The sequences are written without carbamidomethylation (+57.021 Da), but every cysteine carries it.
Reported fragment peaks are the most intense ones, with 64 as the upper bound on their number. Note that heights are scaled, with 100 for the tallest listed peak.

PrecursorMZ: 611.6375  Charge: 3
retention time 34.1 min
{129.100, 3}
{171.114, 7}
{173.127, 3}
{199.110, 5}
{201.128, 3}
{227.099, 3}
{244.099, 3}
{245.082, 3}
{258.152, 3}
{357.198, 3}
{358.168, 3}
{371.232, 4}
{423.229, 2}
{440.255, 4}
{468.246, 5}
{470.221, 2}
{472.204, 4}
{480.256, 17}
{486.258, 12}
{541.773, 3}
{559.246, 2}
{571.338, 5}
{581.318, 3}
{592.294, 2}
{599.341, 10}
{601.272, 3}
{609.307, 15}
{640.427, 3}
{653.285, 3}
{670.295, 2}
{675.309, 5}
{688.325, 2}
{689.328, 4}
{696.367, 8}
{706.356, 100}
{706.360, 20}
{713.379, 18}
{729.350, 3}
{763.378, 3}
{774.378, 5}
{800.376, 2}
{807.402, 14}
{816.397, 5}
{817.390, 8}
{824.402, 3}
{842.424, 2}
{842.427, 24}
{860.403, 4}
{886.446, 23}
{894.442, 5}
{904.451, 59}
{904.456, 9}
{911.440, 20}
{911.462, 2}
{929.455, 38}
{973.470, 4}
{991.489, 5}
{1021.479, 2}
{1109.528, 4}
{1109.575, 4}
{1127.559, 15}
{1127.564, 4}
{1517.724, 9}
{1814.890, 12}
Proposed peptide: KLEDINESPTPEGFTR (0.99)
PTMs: none; Formula: C79H125N21O29; Calculated mass: 1831.8952 Da; Mass error: -2.5 ppm; Intensity explained: 69%; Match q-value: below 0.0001; Measured neutral mass: 1831.891 Da; Order taken from the database: K1-E3, F14-R16
Peak labels:
ion	m/z
y6+	706.356
y8+	904.451
b8+	929.455
y8-H2O+	886.446
b8-H2O+	911.440
b6+	713.379
y4+	480.256
y5+	609.307
b10+	1127.559
y7+	807.402
b4+	486.258
b5+	599.341
b6-NH3+	696.367
int. PT-CO	171.114
int. PT	199.110
y9+	991.489
b4-H2O+	468.246
b3+	371.232
int. EDIN	472.204
y6-NH3+	689.328
y9-H2O+	973.470
b10-H2O+	1109.528
b7-H2O+	824.402
b6++	357.198
y2-H2O+	258.152
b7+	842.424
y3+	423.229

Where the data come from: Digestion: trypsin.